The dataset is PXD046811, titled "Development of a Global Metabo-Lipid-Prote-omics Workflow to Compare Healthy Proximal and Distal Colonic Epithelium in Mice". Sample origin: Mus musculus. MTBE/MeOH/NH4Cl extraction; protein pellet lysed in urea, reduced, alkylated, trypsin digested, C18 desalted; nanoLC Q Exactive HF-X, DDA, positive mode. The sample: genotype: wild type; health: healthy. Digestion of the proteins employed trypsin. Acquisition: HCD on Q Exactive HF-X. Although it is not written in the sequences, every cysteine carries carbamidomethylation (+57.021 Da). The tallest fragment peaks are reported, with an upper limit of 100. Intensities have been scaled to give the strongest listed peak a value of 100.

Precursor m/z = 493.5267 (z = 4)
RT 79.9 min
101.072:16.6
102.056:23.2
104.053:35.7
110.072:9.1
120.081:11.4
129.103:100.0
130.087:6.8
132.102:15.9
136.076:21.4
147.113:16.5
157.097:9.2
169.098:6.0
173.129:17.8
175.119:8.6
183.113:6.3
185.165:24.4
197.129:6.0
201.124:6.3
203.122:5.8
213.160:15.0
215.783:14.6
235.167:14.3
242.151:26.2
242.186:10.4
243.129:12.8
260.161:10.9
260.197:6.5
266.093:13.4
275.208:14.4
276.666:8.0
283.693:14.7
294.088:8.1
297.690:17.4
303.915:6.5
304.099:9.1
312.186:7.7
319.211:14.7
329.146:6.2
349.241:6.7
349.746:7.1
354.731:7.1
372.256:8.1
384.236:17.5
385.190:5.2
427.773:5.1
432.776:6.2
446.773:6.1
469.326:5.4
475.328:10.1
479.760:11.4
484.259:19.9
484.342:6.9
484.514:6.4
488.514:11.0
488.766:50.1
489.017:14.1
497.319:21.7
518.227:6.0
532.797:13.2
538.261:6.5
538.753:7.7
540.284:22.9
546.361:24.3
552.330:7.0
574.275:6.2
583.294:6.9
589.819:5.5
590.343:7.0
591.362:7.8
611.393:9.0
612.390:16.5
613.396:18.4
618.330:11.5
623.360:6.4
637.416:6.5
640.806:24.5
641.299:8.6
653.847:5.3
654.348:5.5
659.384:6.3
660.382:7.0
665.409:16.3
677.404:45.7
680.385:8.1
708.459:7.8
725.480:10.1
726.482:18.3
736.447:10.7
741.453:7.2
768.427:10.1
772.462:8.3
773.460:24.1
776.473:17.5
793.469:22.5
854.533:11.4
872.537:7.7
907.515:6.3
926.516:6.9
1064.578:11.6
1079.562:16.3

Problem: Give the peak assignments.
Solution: 104.053 immonium M; 129.103 y1-H2O; 130.087 y1-NH3; 147.113 y1; 275.208 y2; 297.690 b5^2+; 304.099 internal GDM; 329.146 internal GVGD; 384.236 b3; 446.773 b9^2+; 469.326 a4; 475.328 y4; 497.319 b4; 532.797 b11^2+; 540.284 y10^2+; 546.361 y5; 589.819 y11^2+; 618.330 y12^2+; 637.416 a6; 653.847 y13^2+; 654.348 y13^2+ isotope; 660.382 y6-NH3; 665.409 b6; 677.404 y6; 736.447 b7; 776.473 y7; 793.469 b8; 907.515 y8; 1064.578 b11; 1079.562 y10

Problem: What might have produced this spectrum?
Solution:
* LNRLPAAGVGDMVMATVKK 0.99